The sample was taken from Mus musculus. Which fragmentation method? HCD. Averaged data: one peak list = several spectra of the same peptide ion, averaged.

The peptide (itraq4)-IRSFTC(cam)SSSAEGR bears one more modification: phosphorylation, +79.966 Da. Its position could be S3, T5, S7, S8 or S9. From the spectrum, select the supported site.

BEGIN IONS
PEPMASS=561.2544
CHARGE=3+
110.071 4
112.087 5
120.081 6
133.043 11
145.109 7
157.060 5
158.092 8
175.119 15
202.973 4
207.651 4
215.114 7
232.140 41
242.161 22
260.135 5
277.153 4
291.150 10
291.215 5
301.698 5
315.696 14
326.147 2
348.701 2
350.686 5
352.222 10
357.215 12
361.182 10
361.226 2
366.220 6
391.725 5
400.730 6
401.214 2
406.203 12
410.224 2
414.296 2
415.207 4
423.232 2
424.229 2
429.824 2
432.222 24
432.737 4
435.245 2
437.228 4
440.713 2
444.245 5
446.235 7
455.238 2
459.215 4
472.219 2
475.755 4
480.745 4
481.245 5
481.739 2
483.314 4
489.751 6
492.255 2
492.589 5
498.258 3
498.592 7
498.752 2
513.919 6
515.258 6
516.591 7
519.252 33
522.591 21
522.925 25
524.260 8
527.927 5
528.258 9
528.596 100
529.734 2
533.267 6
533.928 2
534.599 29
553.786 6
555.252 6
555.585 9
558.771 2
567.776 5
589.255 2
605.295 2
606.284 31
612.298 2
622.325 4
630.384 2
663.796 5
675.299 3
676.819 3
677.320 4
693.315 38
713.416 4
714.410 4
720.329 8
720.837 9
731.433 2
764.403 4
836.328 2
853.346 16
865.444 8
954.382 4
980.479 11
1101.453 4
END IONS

The residue carrying it is S3: (itraq4)-IRS(ph)FTC(cam)SSSAEGR. The site that agrees with b3++ at 291.150 and y10 at 1101.453 is S3 and not T5. Ion evidence (b3++ at 291.150, y7 at 693.315 and y8 at 853.346) fits S3, not S7. Judged by y6 at 606.284, y7 at 693.315 and y8 at 853.346, the fit is to S3 and not to S8.

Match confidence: near certain
Fragment ions:
  175.12 y1
  232.14 y2
  361.18 y3
  432.22 y4
  519.25 y5
  606.28 y6
  693.32 y7
  853.35 y8
  1101.45 y10
  414.30 b2
  207.65 b2++
  291.15 b3++
  415.21 b5++
  158.09 y1-NH3
  215.11 y2-NH3
  589.26 y6-NH3
  675.30 y7-H2O
  663.80 y12-H3PO4++
  483.31 b3-H3PO4
  242.16 b3-H3PO4++
  630.38 b4-H3PO4
  315.70 b4-H3PO4++
  731.43 b5-H3PO4
  366.22 b5-H3PO4++
  406.20 b5-H2O++
  446.24 b6-H3PO4++
  489.75 b7-H3PO4++
  529.73 b7-H2O++
  533.27 b8-H3PO4++
  612.30 b10-H3PO4++
  676.82 b11-H3PO4++
  528.60 prec-H3PO4+++
  555.25 prec-H2O+++
  112.09 imm(R-NH3)
  120.08 imm(F)
  133.04 imm(C(cam))
  145.11 tag ion
  555.59 prec-H2O+++ isotope
  677.32 b11-H3PO4++ isotope